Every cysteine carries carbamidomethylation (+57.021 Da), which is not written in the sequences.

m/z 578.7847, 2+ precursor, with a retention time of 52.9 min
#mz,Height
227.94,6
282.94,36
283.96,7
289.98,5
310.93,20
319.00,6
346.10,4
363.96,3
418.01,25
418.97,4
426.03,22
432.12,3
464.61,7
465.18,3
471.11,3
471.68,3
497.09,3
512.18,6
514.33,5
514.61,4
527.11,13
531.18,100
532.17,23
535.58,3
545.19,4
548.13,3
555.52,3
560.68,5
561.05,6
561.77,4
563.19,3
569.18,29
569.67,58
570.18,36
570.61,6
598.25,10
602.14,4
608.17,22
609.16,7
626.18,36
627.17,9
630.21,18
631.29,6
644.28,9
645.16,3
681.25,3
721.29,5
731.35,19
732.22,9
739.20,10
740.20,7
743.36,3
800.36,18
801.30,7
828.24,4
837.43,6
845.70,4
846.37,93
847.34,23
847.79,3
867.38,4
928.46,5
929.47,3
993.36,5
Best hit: YFDTVLQDR
Est. probability: 99%
Elemental formula: C52H77N13O17
Intensity explained: 70%
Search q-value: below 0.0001
What each peak is: 531.18 y4; 846.37 y7; 569.67 prec-H2O(2+); 626.18 b5; 282.94 a2; 418.01 y3; 532.17 y4 isotope; 847.34 y7 isotope; 608.17 b5-H2O; 426.03 b3; 310.93 b2; 731.35 y6; 630.21 y5; 527.11 b4; 739.20 b6; 627.17 b5 isotope; 732.22 y6 isotope; 609.16 b5-H2O isotope; 631.29 y5 isotope; 289.98 y2; 721.29 b6-H2O; 993.36 y8; 828.24 y7-H2O; 867.38 b7; 418.97 y3 isotope

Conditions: Biological source: Rhizobium cf. leguminosarum. Recorded for this sample: material: whole cell lysate; treatment: sulfoquinovose. Proteolysis: trypsin. Spectra were acquired by CID fragmentation; the instrument was LTQ Orbitrap Elite. Fragment tolerance: 0.5 m/z.